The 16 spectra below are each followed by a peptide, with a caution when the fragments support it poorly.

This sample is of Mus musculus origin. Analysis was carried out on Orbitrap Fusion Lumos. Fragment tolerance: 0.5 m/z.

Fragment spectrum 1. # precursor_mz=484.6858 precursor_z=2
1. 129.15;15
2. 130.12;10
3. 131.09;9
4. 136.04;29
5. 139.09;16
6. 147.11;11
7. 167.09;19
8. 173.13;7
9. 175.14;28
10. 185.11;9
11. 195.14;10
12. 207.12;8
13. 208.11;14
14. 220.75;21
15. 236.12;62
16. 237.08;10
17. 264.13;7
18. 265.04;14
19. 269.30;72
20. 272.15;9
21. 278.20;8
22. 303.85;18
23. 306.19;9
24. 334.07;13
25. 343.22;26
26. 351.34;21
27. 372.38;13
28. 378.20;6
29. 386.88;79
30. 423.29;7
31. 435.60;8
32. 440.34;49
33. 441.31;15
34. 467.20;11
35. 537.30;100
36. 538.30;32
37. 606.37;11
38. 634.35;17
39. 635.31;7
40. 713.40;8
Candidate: S[Phospho]PS[Phospho]PPPAR
Conf.: 0.99
Alternatives: n/a
Assigned peaks:
| m/z | ion |
|---|---|
| 175.14 | y1 |
| 343.22 | y3 |
| 440.34 | y4 |
| 220.75 | y4^2 |
| 537.30 | y5 |
| 269.30 | y5^2 |
| 265.04 | b2 |
| 423.29 | y4-NH3 |
| 606.37 | y6-H3PO4 |
| 303.85 | y6-H3PO4^2 |
| 167.09 | b2-H3PO4 |
| 334.07 | b3-H3PO4 |
| 441.31 | y4 13C |
| 538.30 | y5 13C |

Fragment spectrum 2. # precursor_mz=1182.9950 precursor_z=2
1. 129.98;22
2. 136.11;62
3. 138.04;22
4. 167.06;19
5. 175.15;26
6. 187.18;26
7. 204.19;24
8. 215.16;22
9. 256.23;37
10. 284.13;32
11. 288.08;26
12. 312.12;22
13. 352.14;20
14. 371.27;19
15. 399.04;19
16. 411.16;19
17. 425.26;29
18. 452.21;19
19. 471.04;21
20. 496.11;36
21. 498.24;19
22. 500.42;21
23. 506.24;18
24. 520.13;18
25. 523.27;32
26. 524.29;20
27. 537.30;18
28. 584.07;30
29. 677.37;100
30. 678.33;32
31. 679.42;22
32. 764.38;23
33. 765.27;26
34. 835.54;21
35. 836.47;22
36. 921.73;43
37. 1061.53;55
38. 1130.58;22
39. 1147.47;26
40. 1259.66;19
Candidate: TLLPWDS[Phospho]DES[Phospho]PEASPGPPGPR
Conf.: 0.90
Alternatives: T[Phospho]LLPWDSDES[Phospho]PEASPGPPGPR (confidence 0.10)
Assigned peaks (best match):
| m/z | ion |
|---|---|
| 175.15 | y1 |
| 523.27 | y5 |
| 677.37 | y7 |
| 764.38 | y8 |
| 835.54 | y9 |
| 1061.53 | y11 |
| 215.16 | b2 |
| 425.26 | b4 |
| 312.12 | y3-NH3 |
| 506.24 | y5-NH3 |
| 1130.58 | y12-H3PO4 |
| 1259.66 | y13-H3PO4 |
| 187.18 | a2 |
| 678.33 | y7 13C |

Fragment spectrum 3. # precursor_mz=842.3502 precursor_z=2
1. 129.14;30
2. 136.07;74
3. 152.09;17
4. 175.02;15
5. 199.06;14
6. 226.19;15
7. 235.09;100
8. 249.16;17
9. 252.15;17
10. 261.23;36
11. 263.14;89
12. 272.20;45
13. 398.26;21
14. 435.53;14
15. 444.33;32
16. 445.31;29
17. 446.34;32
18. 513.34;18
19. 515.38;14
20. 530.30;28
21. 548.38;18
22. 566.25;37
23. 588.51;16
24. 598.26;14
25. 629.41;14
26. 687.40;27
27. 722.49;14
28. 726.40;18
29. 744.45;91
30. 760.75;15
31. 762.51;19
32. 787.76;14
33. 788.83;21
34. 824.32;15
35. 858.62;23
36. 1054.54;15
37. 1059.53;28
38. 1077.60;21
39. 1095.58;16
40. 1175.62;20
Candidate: VYISS[Phospho]PHSS[Phospho]PAHNK
Conf.: 0.60
Alternatives: VYIS[Phospho]SPHSS[Phospho]PAHNK (confidence 0.30); VYISS[Phospho]PHS[Phospho]SPAHNK (confidence 0.05)
Assigned peaks (best match):
| m/z | ion |
|---|---|
| 261.23 | y2 |
| 398.26 | y3 |
| 566.25 | y5 |
| 1054.54 | y9 |
| 263.14 | b2 |
| 129.14 | y1-H2O |
| 548.38 | y5-H2O |
| 722.49 | y7-H3PO4 |
| 629.41 | b6-H3PO4 |
| 235.09 | a2 |
| 136.07 | Imm-Y |

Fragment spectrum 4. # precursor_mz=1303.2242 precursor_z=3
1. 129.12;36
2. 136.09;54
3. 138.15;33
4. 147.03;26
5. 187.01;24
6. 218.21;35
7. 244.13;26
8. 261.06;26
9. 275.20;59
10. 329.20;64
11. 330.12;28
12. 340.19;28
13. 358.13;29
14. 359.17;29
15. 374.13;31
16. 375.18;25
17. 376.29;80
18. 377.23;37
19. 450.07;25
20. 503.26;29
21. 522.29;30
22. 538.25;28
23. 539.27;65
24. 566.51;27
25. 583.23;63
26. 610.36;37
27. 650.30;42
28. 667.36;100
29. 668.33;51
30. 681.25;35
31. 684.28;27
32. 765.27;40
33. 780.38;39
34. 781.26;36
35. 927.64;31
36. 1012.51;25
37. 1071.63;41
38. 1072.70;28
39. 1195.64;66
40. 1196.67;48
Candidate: no confident match

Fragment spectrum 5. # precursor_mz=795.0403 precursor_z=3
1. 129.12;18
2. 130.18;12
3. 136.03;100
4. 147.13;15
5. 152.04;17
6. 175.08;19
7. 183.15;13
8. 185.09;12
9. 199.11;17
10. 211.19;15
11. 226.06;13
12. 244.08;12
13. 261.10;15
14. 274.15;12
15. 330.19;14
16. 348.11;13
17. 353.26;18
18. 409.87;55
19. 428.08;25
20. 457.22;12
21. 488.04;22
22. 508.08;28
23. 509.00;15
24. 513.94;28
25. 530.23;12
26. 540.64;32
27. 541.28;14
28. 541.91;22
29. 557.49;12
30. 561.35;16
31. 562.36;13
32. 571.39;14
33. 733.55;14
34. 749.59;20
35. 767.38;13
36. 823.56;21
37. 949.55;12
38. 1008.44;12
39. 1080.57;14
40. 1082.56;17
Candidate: none found

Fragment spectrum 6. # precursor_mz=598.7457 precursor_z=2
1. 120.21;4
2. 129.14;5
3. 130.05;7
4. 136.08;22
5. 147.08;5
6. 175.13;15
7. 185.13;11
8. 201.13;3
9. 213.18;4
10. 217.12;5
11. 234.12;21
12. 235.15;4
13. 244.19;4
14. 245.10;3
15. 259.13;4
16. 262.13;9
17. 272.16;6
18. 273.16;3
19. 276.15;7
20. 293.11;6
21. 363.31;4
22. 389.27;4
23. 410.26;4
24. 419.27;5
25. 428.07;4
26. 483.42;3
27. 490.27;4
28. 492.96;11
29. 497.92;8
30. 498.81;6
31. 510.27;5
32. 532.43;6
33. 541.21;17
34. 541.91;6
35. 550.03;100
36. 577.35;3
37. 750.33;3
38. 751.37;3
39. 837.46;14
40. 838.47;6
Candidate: NFSGAPGSHS[Phospho]R
Conf.: 0.90
Alternatives: NFSGAPGS[Phospho]HSR (confidence 0.05)
Assigned peaks (best match):
| m/z | ion |
|---|---|
| 175.13 | y1 |
| 541.91 | y10^2 |
| 262.13 | b2 |
| 750.33 | y8-H3PO4 |
| 492.96 | y10-H3PO4^2 |
| 389.27 | b4-NH3 |
| 234.12 | a2 |
| 837.46 | y9-H3PO4 or b9-H2O |
| 550.03 | precursor-H3PO4^2 |
| 120.21 | Imm-F |

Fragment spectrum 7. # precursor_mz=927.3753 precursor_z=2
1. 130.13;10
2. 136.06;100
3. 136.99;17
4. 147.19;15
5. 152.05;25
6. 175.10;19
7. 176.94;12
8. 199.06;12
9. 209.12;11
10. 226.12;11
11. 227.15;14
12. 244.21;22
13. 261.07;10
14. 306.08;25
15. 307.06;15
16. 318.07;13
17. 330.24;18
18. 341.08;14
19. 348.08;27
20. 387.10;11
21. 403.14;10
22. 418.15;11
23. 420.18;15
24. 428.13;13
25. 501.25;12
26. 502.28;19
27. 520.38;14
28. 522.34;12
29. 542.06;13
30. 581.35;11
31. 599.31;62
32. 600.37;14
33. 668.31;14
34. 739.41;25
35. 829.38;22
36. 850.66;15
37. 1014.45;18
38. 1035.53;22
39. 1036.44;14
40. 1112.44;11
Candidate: SSQDSDTPAQAS[Phospho]PPEEK
Conf.: 0.98
Alternatives: n/a
Assigned peaks:
| m/z | ion |
|---|---|
| 502.28 | y4 |
| 599.31 | y5 |
| 1036.44 | y9 |
| 175.10 | b2 |
| 418.15 | b4 |
| 130.13 | y1-NH3 |
| 581.35 | y5-H2O |
| 668.31 | y6-H3PO4 |
| 739.41 | y7-H3PO4 |
| 1035.53 | y10-H3PO4 |
| 147.19 | y1 or a2 |
| 600.37 | y5 13C |

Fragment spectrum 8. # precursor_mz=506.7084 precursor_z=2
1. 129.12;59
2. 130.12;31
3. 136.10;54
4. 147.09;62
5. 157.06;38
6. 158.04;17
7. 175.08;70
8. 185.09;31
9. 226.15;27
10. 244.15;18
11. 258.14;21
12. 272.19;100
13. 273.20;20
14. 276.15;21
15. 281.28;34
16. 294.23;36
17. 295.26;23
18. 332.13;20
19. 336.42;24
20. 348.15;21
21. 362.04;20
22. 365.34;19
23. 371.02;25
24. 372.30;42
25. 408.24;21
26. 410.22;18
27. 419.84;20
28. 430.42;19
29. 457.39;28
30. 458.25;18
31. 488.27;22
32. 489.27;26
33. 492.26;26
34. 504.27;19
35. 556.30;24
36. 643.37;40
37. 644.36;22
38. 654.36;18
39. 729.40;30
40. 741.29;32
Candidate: no confident match

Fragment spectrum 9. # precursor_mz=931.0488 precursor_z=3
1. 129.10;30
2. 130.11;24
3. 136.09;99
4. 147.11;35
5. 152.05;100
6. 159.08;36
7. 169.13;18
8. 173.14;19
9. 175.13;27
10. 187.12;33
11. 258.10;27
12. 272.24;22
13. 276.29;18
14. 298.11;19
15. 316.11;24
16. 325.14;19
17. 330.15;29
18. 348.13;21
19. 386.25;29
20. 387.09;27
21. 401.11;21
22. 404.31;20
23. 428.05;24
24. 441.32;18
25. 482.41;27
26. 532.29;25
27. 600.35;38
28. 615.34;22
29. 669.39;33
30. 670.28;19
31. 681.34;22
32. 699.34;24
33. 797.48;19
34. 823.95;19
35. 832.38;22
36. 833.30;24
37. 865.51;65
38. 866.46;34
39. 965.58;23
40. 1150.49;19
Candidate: no confident match

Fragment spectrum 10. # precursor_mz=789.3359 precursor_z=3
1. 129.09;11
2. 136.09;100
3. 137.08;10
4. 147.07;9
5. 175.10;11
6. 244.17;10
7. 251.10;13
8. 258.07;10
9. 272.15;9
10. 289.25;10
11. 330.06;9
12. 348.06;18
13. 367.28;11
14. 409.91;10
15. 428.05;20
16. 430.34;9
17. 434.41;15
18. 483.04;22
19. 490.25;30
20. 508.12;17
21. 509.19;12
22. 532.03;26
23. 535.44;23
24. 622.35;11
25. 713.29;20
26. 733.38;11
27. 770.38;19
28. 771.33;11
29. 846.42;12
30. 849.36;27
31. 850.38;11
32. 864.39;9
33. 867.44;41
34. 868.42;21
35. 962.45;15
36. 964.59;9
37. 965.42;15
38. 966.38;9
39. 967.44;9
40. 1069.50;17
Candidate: HIS[Phospho]SSQELLGDGPPGPGS[Phospho]PMSR
Conf.: 0.30
Alternatives: HISS[Phospho]SQELLGDGPPGPGS[Phospho]PMSR (confidence 0.30); HISSS[Phospho]QELLGDGPPGPGS[Phospho]PMSR (confidence 0.25)
Assigned peaks (best match):
| m/z | ion |
|---|---|
| 175.10 | y1 |
| 490.25 | y4 |
| 868.42 | y8 |
| 965.42 | y9 |
| 532.03 | y10^2 |
| 251.10 | b2 |
| 849.36 | b7 |
| 962.45 | b8 |
| 244.17 | y2-H2O |
| 713.29 | y7-H3PO4 |
| 770.38 | y8-H3PO4 |
| 867.44 | y9-H3PO4 |
| 964.59 | y10-H3PO4 |
| 622.35 | b6-H3PO4 |
| 864.39 | b8-H3PO4 |
| 846.42 | b17-H2O^2 |
| 771.33 | y8-H3PO4 13C |
| 966.38 | y9 13C |

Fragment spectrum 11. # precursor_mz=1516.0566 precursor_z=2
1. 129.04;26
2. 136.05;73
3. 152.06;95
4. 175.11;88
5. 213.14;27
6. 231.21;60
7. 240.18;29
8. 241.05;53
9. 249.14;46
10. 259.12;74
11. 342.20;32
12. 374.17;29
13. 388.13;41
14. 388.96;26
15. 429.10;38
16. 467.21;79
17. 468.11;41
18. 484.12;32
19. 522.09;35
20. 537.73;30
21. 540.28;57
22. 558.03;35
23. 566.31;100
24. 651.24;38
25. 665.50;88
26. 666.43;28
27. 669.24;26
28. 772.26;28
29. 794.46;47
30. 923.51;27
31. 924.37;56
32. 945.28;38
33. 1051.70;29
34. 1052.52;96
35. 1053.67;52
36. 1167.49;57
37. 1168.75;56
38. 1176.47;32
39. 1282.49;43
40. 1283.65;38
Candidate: unknown

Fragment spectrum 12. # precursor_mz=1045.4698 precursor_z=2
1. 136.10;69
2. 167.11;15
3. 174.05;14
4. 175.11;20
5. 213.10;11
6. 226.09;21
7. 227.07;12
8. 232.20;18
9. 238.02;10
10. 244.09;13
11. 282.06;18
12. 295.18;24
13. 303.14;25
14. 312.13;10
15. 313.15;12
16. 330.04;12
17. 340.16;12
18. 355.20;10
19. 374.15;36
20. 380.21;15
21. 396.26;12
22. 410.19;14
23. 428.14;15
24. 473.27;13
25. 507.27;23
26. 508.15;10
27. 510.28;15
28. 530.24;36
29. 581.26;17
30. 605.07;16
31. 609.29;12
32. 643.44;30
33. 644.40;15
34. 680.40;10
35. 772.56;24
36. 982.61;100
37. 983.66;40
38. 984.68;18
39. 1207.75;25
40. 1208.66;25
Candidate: [Acetyl]-MENS[Phospho]PDSPQPLELGVAAGR
Conf.: 0.55
Alternatives: [Acetyl]-MENSPDS[Phospho]PQPLELGVAAGR (confidence 0.45)
Assigned peaks (best match):
| m/z | ion |
|---|---|
| 175.11 | y1 |
| 232.20 | y2 |
| 374.15 | y4 |
| 473.27 | y5 |
| 530.24 | y6 |
| 643.44 | y7 |
| 772.56 | y8 |
| 982.61 | y10 |
| 1207.75 | y12 |
| 174.05 | b1 |
| 303.14 | b2 or y3 |
| 644.40 | y7 13C |
| 983.66 | y10 13C |

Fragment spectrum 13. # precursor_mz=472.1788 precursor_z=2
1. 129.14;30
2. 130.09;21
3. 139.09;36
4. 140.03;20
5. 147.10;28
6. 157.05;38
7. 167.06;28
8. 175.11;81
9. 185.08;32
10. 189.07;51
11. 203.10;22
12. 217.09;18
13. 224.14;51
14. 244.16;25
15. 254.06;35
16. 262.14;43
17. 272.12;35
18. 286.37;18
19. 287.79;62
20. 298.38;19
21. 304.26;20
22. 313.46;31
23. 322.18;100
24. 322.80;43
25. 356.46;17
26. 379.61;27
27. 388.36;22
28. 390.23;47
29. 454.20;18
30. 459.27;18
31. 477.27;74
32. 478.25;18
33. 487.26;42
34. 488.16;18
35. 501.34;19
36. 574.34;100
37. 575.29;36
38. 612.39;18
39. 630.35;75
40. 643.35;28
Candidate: SDS[Phospho]PSSQR
Conf.: 0.98
Alternatives: n/a
Assigned peaks:
| m/z | ion |
|---|---|
| 390.23 | y3 |
| 477.27 | y4 |
| 574.34 | y5 |
| 287.79 | y5^2 |
| 203.10 | b2 |
| 157.05 | y1-H2O |
| 459.27 | y4-H2O |
| 643.35 | y6-H3PO4 |
| 185.08 | b2-H2O |
| 272.12 | b3-H3PO4 |
| 175.11 | y1 or a2 |
| 478.25 | y4 13C |
| 575.29 | y5 13C |

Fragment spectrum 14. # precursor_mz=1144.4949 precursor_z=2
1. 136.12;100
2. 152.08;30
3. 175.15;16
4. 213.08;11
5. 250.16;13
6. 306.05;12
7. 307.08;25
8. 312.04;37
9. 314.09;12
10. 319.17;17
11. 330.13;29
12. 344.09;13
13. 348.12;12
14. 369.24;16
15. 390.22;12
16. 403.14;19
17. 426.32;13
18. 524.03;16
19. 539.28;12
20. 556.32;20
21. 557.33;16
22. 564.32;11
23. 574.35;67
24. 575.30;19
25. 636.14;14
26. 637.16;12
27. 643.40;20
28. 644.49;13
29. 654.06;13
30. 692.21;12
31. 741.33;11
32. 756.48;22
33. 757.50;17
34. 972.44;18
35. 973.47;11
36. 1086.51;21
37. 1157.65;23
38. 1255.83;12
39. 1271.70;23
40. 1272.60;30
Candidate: unassigned

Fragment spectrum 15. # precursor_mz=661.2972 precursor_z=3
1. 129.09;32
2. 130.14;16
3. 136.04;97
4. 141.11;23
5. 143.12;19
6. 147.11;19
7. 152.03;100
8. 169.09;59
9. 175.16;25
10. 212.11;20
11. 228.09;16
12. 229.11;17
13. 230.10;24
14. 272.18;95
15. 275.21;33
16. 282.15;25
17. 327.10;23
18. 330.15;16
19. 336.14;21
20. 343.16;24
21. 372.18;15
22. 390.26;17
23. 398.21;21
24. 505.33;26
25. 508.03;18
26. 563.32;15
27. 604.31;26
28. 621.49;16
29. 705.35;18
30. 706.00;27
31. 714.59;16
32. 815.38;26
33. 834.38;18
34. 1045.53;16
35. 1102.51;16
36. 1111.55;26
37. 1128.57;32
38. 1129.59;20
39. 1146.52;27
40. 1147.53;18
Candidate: GGIDNPAITS[Phospho]DQEVDDKK
Conf.: 0.80
Alternatives: GGIDNPAIT[Phospho]SDQEVDDKK (confidence 0.15)
Assigned peaks (best match):
| m/z | ion |
|---|---|
| 147.11 | y1 |
| 275.21 | y2 |
| 390.26 | y3 |
| 505.33 | y4 |
| 604.31 | y5 |
| 228.09 | b3 |
| 343.16 | b4 |
| 229.11 | b5^2 |
| 129.09 | y1-H2O |
| 372.18 | y3-H2O |
| 1045.53 | y9-H3PO4 |
| 563.32 | y9-H2O^2 |
| 1146.52 | y10-H3PO4 |
| 706.00 | y12-H2O^2 |
| 714.59 | y13-H3PO4^2 or y12^2 |
| 1147.53 | y10-H3PO4 13C |

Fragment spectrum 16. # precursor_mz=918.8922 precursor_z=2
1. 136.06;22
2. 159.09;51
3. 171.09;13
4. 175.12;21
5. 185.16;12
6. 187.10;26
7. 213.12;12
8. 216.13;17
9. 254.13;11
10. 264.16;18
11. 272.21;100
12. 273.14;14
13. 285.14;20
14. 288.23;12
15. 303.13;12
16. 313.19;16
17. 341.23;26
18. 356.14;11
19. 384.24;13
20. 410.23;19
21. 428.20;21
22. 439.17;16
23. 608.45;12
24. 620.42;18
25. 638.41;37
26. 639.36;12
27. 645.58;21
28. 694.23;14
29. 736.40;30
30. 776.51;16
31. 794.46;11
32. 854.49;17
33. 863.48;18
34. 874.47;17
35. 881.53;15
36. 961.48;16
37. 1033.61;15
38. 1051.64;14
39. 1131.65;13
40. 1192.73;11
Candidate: SVS[Phospho]GASTGLSSSPLSS[Phospho]PR
Conf.: 0.25
Alternatives: SVSGAS[Phospho]TGLSSSPLSS[Phospho]PR (confidence 0.20); SVSGASTGLSSS[Phospho]PLSS[Phospho]PR (confidence 0.20); SVSGASTGLS[Phospho]SSPLSS[Phospho]PR (confidence 0.15); anything else (confidence 0.20)
Assigned peaks (best match):
| m/z | ion |
|---|---|
| 175.12 | y1 |
| 272.21 | y2 |
| 439.17 | y3 |
| 736.40 | y6 |
| 187.10 | b2 |
| 254.13 | y2-H2O |
| 341.23 | y3-H3PO4 |
| 428.20 | y4-H3PO4 |
| 638.41 | y6-H3PO4 |
| 313.19 | b4-H3PO4 |
| 384.24 | b5-H3PO4 |
| 159.09 | a2 |